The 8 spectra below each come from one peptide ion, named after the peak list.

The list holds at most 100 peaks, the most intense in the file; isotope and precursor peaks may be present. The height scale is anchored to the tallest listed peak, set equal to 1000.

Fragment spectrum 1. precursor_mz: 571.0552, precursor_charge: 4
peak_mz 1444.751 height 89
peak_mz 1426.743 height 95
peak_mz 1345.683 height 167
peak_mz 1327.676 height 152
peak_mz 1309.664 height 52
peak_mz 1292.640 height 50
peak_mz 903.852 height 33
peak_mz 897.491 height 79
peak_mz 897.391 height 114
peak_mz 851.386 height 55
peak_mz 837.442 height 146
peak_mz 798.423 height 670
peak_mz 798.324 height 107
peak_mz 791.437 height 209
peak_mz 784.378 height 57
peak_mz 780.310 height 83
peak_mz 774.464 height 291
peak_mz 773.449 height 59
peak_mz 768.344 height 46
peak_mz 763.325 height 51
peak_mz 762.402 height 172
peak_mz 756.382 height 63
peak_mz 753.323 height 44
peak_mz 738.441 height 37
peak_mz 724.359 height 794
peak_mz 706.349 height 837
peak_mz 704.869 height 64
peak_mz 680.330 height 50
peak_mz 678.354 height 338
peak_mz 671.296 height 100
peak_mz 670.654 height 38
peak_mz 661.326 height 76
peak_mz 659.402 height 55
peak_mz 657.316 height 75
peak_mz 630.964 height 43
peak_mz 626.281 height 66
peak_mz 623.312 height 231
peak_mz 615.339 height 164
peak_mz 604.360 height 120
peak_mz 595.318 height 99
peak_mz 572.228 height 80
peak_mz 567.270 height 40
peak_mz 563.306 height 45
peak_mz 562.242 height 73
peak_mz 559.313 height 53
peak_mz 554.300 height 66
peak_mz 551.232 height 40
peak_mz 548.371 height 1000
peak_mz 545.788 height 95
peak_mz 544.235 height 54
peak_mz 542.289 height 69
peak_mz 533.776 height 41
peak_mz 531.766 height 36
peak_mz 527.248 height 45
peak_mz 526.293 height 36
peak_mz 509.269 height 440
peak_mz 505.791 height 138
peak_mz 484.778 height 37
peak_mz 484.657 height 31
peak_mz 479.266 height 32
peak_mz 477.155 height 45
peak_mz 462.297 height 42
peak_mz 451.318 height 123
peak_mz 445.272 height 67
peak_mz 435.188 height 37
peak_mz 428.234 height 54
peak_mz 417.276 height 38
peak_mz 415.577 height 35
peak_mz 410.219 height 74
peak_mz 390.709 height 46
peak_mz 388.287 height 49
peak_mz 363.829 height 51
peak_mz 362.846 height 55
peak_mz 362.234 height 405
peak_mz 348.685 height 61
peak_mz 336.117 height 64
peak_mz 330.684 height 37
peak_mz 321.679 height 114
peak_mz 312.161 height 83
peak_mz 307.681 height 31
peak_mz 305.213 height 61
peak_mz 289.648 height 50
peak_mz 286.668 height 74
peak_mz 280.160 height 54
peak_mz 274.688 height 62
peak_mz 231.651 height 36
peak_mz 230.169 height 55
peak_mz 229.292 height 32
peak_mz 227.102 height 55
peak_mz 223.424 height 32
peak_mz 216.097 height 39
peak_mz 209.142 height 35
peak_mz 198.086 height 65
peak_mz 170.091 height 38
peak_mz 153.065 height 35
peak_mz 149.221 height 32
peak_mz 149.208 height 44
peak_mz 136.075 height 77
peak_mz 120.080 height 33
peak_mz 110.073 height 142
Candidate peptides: {"[TMTpro]-GM[Oxidation]NTLVGYDLVPEPK[TMTpro] + an aluminium ion in place of three protons (+23.958 Da) (site open)": "90%"}
Assigned peaks:
ion	m/z
imm. Y	136.075
internal NT-H2O	198.086
internal NT	216.097
y2 2+	274.688
whole tag	305.213
internal GYD	336.117
b1	362.234
y4-H2O 2+	390.709
internal VGYD	435.188
b2-CH4SO	445.272
y1	451.318
y6 2+	505.791
b2	509.269
y2	548.371
y7-H2O 2+	554.300
b3-CH4SO	559.313
y7 2+	563.306
a3	595.318
b3	623.312
b4-H2O	706.349
b4	724.359
b5-CH4SO	773.449
y4	798.423
b5	837.442
y5	897.491
y9-H2O	1327.676
y9	1345.683
y10-H2O	1426.743
y10	1444.751

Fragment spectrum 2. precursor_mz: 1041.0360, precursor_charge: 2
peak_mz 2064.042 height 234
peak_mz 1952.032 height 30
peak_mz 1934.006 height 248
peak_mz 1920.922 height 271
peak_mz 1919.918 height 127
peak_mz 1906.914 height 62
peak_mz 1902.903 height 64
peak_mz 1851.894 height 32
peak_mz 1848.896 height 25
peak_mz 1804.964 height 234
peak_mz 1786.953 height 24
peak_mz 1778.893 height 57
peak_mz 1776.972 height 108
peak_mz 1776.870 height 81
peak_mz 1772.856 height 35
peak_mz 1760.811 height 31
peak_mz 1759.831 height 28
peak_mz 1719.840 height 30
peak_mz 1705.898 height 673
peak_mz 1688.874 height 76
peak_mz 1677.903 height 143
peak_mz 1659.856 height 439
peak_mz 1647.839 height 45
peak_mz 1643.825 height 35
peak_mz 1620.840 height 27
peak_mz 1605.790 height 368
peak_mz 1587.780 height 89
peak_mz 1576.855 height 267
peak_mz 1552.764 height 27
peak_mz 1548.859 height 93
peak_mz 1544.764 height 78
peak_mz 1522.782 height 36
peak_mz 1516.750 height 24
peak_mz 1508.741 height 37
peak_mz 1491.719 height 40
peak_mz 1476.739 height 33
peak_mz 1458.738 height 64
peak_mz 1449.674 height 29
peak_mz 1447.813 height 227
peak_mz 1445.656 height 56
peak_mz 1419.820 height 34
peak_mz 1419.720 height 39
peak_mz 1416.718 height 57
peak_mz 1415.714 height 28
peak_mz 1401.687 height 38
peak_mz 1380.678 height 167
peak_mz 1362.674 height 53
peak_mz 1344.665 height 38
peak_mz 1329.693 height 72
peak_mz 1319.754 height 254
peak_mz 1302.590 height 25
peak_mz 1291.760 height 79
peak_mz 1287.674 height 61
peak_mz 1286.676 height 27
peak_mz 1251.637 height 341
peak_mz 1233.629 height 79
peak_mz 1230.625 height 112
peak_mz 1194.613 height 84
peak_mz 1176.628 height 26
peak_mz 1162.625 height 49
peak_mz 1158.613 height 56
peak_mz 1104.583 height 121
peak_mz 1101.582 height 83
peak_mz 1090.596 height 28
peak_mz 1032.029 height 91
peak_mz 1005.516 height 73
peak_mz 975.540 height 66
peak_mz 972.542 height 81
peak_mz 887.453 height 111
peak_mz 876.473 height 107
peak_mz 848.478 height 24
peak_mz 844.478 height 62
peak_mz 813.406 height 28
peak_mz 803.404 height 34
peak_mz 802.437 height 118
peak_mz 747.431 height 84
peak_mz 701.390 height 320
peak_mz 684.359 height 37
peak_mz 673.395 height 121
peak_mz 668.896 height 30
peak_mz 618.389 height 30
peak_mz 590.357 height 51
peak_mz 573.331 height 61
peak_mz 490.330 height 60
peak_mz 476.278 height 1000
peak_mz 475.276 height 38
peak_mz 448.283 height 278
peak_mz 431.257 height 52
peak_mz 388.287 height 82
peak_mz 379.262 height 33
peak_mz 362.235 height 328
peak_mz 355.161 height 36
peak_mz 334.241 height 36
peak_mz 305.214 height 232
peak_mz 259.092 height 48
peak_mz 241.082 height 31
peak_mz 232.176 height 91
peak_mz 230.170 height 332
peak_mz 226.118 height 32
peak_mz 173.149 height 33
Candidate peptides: {"[TMTpro]-GNPQEGK[TMTpro]QEEVEE": "99%"}
Share of listed intensity explained: 63%
Order not fixed by the main ion series: none
Assigned peaks:
ion	m/z
internal PQ	226.118
y2-H2O	259.092
whole tag	305.214
a1	334.241
internal PQE	355.161
b1	362.235
a2	448.283
b2	476.278
internal GK[TMTpro]	490.330
b3	573.331
internal GK[TMTpro]Q	618.389
a4	673.395
b4-NH3	684.359
b4	701.390
internal QEGK[TMTpro]	747.431
y11 2+	803.404
b5-NH3	813.406
internal PQEGK[TMTpro]	844.478
b6	887.453
internal PQEGK[TMTpro]Q	972.542
precursor-H2O 2+	1032.029
y7	1194.613
y8-H2O	1233.629
y8	1251.637
a7	1291.760
b7	1319.754
y9-H2O	1362.674
y9	1380.678
a8	1419.820
b8	1447.813
y10-NH3	1491.719
y10	1508.741
a9	1548.859
b9	1576.855
y11-H2O	1587.780
y11	1605.790
a10	1677.903
b10-NH3	1688.874
b10	1705.898
y12	1719.840
a11	1776.972
b11-H2O	1786.953
b11	1804.964
b12	1934.006

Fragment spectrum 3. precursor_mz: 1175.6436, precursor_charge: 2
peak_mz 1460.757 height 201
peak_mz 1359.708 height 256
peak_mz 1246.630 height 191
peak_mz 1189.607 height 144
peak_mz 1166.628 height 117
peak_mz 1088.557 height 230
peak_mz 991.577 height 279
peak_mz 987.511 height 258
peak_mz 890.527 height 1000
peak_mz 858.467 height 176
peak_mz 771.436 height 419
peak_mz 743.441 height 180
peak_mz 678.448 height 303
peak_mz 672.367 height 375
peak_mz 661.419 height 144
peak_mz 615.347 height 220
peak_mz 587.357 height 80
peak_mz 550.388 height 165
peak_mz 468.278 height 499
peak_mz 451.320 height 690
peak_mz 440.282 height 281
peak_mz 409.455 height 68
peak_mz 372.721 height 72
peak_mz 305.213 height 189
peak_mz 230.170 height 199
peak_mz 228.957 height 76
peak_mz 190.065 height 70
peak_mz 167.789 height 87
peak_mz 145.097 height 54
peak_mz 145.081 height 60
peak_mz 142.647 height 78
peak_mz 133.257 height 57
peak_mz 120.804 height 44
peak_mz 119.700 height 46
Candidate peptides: {"[TMTpro]-YFGVSETTGLTPDQVK[TMTpro]": "99%"}
Share of listed intensity explained: 88%
Order not fixed by the main ion series: P12-D13
Assigned peaks:
ion	m/z
whole tag	305.213
a1	440.282
y1	451.320
b1	468.278
y2	550.388
a2	587.357
b2	615.347
y3-NH3	661.419
b3	672.367
y3	678.448
a4	743.441
b4	771.436
b5	858.467
y5	890.527
b6	987.511
y6	991.577
b7	1088.557
precursor-H2O 2+	1166.628
b8	1189.607
b9	1246.630
b10	1359.708
b11	1460.757

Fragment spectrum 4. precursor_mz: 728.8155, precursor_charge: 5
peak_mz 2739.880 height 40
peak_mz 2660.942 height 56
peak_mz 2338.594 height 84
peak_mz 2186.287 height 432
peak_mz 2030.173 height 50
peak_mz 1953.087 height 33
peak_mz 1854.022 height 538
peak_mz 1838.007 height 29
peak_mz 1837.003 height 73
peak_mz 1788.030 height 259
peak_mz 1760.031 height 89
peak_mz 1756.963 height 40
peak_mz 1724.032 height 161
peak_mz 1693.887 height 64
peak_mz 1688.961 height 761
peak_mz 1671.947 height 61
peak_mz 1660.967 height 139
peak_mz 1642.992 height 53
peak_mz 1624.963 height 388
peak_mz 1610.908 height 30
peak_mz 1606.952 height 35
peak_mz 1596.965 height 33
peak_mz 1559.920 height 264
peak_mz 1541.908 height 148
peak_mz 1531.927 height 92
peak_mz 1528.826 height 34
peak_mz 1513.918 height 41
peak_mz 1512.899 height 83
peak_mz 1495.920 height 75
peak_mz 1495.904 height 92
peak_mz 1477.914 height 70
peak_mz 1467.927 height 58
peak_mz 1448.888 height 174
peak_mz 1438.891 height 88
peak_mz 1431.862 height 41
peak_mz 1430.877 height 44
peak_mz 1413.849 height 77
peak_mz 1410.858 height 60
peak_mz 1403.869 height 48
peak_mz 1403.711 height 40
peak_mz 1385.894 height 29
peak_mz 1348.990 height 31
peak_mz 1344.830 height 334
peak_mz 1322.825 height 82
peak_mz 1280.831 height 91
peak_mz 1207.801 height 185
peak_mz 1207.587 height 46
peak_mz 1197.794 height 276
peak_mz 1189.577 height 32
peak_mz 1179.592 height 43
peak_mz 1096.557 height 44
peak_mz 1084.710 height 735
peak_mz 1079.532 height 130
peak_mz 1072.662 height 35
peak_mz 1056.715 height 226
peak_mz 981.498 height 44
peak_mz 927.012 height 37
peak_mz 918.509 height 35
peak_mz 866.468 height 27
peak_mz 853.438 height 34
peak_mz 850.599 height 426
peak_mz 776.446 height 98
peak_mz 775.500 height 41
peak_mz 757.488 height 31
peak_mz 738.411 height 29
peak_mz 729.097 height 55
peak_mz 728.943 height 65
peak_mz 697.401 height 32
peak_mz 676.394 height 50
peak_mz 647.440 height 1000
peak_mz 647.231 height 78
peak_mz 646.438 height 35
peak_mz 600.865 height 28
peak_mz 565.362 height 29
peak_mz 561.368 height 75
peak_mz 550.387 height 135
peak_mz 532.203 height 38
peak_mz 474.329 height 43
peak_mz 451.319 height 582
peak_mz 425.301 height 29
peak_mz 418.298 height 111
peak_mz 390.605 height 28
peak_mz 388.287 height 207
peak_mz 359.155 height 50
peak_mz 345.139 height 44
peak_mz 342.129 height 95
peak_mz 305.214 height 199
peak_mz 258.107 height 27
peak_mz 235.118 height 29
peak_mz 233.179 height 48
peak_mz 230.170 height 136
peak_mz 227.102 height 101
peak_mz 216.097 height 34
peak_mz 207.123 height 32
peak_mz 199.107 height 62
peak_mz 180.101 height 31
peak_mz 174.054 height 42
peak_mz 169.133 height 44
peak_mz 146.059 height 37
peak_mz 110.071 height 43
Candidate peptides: {"[TMTpro]-IK[TMTpro]PHLM[Oxidation]SQEVPEDWDK[TMTpro]QPVK[TMTpro] at M+3": "90%"}
Share of listed intensity explained: 65%
Order not fixed by the main ion series: P11-W14
Assigned peaks:
ion	m/z
imm. H	110.071
internal PE-CO	199.107
internal PH-CO	207.123
internal SQ	216.097
internal PE	227.102
internal PH	235.118
internal QE	258.107
whole tag	305.214
internal PED	342.129
internal SQE	345.139
b1	418.298
y1	451.319
b3 2+	474.329
y2	550.387
internal K[TMTpro]Q	561.368
y3	647.440
internal DK[TMTpro]Q	676.394
y4-H2O	757.488
y4	775.500
b2	850.599
a4	1056.715
b4	1084.710
b5	1197.794
y5	1207.801
b6-CH4SO	1280.831
y6	1322.825
b6	1344.830
a7	1403.869
b7-H2O	1413.849
b7	1431.862
b8-CH4SO	1495.920
a8	1531.927
b8-H2O	1541.908
b8	1559.920
b9-CH4SO	1624.963
a9	1660.967
b9-NH3	1671.947
b9	1688.961
b10-CH4SO	1724.032
a10	1760.031
b10	1788.030

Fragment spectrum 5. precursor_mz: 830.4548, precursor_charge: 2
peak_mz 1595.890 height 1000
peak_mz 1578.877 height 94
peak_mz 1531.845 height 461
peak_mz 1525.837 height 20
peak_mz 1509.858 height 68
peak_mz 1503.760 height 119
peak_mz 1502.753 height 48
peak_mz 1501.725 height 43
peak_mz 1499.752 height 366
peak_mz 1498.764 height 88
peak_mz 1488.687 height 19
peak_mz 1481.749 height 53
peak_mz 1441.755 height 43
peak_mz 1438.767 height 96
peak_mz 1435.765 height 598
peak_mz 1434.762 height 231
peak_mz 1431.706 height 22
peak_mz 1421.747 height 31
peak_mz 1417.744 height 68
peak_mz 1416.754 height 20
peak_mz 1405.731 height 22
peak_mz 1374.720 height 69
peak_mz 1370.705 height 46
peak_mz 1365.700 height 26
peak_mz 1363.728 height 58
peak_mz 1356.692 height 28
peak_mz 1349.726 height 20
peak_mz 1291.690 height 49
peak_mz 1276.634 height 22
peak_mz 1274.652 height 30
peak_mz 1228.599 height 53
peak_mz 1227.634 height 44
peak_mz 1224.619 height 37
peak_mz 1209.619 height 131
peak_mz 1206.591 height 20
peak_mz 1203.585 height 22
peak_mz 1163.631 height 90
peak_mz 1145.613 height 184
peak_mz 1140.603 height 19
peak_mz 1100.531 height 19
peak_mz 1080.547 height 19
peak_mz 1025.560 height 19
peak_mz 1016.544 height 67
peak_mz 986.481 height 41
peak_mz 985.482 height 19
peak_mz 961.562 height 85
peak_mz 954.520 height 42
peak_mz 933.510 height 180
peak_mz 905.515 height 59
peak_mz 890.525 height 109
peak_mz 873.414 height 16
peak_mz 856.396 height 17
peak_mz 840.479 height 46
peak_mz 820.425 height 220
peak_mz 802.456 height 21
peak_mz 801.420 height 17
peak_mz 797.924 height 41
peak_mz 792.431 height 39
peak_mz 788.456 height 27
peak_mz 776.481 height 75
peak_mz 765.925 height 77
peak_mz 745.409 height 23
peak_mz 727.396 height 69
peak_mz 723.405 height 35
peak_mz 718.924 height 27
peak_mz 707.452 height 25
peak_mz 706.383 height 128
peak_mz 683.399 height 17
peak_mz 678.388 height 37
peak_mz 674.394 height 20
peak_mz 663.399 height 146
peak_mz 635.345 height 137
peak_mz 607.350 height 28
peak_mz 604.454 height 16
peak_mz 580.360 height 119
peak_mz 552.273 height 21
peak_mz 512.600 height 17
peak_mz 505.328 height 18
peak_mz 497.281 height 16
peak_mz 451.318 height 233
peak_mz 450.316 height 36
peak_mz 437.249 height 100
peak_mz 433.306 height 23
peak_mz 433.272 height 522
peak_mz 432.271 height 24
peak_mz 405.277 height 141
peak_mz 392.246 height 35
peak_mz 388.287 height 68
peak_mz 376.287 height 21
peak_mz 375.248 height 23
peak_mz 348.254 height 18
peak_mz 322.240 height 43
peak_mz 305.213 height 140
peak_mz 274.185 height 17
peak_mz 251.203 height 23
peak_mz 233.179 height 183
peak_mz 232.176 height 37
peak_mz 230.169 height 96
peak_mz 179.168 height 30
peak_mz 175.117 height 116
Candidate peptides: {"[TMTpro]-QW[Oxidation]ANLM[Oxidation]EK[TMTpro]": "90%"}
Share of listed intensity explained: 35%
Order not fixed by the main ion series: none
Assigned peaks:
ion	m/z
whole tag	305.213
a1	405.277
b1	433.272
y1-H2O	433.306
y1	451.318
y2	580.360
a2	607.350
b2	635.345
y3-CH4SO	663.399
a3	678.388
b3	706.383
y3	727.396
y4-CH4SO	776.481
a4	792.431
b4	820.425
y4	840.479
y5-CH4SO	890.525
a5	905.515
b5	933.510
y5	954.520
y6-CH4SO	961.562
b6-CH4SO	1016.544
y6	1025.560
b6	1080.547
y7-CH4SO	1163.631
y7-H2O	1209.619
y7	1227.634

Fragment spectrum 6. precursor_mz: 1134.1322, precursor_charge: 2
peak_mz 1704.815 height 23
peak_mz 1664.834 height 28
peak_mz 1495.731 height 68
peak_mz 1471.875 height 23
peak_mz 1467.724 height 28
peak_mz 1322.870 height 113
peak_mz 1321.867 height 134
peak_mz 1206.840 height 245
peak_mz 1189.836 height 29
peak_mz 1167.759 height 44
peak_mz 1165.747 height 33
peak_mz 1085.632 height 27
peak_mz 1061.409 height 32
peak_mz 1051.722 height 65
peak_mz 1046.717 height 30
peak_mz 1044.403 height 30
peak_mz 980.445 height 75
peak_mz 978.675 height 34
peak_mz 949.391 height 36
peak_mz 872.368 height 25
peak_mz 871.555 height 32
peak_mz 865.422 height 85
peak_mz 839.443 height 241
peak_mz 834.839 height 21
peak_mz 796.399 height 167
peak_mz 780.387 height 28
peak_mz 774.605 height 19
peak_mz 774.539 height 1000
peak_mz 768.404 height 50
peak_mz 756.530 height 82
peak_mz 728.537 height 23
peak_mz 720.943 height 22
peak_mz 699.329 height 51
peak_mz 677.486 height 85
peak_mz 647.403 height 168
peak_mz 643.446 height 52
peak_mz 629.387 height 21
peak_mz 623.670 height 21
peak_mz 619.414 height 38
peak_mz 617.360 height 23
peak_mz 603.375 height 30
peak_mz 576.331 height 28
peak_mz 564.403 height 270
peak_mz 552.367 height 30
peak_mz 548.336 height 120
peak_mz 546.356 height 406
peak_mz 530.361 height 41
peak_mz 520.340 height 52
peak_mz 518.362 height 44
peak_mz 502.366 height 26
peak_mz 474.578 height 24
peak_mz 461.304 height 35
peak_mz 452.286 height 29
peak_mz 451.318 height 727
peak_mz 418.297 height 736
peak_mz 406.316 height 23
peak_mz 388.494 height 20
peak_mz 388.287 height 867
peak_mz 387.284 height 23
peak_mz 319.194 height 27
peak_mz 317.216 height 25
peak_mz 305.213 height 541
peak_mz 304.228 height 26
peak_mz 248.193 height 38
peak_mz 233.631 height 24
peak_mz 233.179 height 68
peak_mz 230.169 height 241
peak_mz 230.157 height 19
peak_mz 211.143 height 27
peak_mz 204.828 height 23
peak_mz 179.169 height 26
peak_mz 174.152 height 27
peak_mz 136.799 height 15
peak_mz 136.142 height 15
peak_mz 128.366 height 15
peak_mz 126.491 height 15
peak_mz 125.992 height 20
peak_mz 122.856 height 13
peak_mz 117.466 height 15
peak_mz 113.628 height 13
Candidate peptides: {"[+304.2071]-LQTC[+45.9877]C[+45.9877]DK[+304.2071]PLLK[+304.2071] at M+1": "90%"}
Assigned peaks:
ion	m/z
internal PL	211.143
whole tag	305.213
b1	418.297
y1	451.318
internal K[+304.2071]P-CO	502.366
a2	518.362
internal DK[+304.2071]-CO	520.340
internal K[+304.2071]P	530.361
b2	546.356
internal DK[+304.2071]	548.336
y2	564.403
a3	619.414
b3-H2O	629.387
internal K[+304.2071]PL	643.446
b3	647.403
y3	677.486
y4-H2O	756.530
a4	768.404
y4	774.539
b4	796.399
y5	1206.840
y6	1321.867
y6 M+1	1322.870

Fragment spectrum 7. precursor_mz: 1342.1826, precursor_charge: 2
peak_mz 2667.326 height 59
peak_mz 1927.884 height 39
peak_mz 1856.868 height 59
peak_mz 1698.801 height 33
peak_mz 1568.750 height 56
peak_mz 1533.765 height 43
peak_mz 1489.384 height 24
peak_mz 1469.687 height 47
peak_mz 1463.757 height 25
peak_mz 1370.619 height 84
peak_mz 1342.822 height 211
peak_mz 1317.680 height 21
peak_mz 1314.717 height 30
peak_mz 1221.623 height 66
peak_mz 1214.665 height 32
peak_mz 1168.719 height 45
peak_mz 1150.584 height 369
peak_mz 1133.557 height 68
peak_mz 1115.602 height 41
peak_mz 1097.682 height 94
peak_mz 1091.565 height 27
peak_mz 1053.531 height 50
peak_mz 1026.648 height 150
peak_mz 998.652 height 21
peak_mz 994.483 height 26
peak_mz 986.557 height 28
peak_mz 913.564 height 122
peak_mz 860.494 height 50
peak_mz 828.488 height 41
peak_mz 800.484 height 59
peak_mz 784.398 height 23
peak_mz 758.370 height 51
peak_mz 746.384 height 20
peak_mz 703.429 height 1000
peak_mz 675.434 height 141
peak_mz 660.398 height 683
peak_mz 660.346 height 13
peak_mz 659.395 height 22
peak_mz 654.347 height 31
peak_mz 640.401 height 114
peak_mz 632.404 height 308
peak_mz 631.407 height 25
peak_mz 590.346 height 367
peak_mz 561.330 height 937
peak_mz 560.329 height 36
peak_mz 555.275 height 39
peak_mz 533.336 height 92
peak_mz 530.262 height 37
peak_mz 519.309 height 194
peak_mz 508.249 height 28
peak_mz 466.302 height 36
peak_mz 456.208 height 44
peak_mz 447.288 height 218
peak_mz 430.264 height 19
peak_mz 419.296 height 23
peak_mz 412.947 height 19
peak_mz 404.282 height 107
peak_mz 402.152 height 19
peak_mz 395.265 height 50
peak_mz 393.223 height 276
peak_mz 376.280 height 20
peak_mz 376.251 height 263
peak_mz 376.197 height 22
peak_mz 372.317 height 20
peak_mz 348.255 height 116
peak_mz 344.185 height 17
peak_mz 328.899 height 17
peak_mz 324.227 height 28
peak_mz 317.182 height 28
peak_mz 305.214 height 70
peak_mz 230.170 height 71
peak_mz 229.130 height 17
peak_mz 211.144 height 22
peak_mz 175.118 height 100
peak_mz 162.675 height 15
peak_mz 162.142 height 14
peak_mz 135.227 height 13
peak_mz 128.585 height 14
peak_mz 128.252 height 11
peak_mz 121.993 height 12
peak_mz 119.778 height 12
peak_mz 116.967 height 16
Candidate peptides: {"[+304.2071]-AANVPAGTEVVC[+45.9877]APPTAYIDFAR": "90%"}
Assigned peaks:
ion	m/z
y1	175.118
y2-NH3	229.130
whole tag	305.214
a1	348.255
y3-NH3	376.197
b1	376.251
y3	393.223
a2	419.296
b2	447.288
internal PAGTE	456.208
y4	508.249
internal PPTAY	530.262
a3	533.336
internal PAGTEV	555.275
b3	561.330
a4	632.404
b4	660.398
y6	784.398
b6	828.488
b8	986.557
y9	1053.531
b9	1115.602
y10-NH3	1133.557
y10	1150.584
b10	1214.665
y11	1221.623
y12	1370.619
y13	1469.687
b13	1533.765
y14	1568.750

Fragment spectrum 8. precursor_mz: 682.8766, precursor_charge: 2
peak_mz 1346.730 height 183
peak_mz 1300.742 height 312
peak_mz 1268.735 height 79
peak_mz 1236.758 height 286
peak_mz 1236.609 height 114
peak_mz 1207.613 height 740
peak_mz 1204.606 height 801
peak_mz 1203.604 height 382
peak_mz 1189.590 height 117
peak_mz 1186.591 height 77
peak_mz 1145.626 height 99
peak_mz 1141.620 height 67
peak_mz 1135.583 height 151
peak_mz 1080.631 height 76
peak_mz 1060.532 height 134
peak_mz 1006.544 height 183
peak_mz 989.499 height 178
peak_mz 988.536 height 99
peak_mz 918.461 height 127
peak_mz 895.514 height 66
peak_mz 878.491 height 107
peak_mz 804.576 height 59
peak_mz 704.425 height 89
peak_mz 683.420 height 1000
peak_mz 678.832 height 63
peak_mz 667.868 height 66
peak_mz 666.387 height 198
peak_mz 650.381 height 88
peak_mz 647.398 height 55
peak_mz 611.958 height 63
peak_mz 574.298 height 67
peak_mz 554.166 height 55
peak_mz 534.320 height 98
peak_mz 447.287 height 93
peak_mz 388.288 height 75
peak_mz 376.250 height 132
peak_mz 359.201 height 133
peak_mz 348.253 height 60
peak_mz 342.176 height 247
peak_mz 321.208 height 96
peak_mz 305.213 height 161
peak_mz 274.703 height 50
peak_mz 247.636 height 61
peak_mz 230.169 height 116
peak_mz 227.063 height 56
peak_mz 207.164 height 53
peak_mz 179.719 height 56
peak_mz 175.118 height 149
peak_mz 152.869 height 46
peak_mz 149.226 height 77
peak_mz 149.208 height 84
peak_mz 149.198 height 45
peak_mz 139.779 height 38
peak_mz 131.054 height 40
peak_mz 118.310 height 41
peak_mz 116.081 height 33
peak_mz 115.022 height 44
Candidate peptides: {"[TMTpro]-AASLGSSQPSR": "99%"}
Share of listed intensity explained: 24%
Order not fixed by the main ion series: P9-S10
Assigned peaks:
ion	m/z
y1	175.118
whole tag	305.213
y3-NH3	342.176
a1	348.253
y3	359.201
b1	376.250
b2	447.287
b3	534.320
y5	574.298
b4	647.398
b5	704.425
b7	878.491
y9	918.461
b8-H2O	988.536
y10	989.499
b8	1006.544

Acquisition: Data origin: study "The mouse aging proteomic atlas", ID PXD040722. Sample origin: Mus musculus. Proteins were proteolysed with trypsin. Measurements were performed with Orbitrap Fusion Lumos as the instrument.